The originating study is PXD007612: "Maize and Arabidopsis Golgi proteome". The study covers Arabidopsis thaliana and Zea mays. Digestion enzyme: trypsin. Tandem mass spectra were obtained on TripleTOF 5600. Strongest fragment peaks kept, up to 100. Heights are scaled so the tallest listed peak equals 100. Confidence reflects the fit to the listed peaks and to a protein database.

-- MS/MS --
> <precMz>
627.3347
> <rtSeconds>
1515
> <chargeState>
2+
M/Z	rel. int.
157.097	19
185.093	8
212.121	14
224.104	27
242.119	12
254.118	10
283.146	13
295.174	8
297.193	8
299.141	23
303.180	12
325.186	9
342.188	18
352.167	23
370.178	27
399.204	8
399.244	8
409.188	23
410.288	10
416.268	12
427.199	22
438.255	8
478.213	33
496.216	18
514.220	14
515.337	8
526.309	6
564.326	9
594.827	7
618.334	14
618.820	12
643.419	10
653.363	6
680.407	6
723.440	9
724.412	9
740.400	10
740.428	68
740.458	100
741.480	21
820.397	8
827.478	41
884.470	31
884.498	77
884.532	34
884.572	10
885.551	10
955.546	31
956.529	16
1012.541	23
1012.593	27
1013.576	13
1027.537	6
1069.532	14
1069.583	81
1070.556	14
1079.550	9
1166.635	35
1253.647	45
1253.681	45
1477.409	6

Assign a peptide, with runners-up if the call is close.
{"SPGGAGSPGAVLGAR": "99%"}

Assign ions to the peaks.
303.18 is y3+, 416.27 is y4+, 515.34 is y5+, 643.42 is y7+, 740.43 is y8+, 827.48 is y9+, 884.50 is y10+, 955.55 is y11+, 1012.54 is y12+, 1069.58 is y13+, 1166.64 is y14+, 185.09 is b2+, 242.12 is b3+, 299.14 is b4+, 370.18 is b5+, 427.20 is b6+, 514.22 is b7+, 1079.55 is b14+, 399.24 is y4-NH3+, 723.44 is y8-NH3+, 526.31 is y13-H2O++, 224.10 is b3-H2O+, 352.17 is b5-H2O+, 409.19 is b6-H2O+, 496.22 is b7-H2O+, 820.40 is b11-H2O+, 157.10 is a2+, 399.20 is a6+, 618.33 is precursor-H2O++, 618.82 is precursor-NH3++, 1253.68 is precursor+, 283.15 is internal PGGA, 325.19 is internal PGAV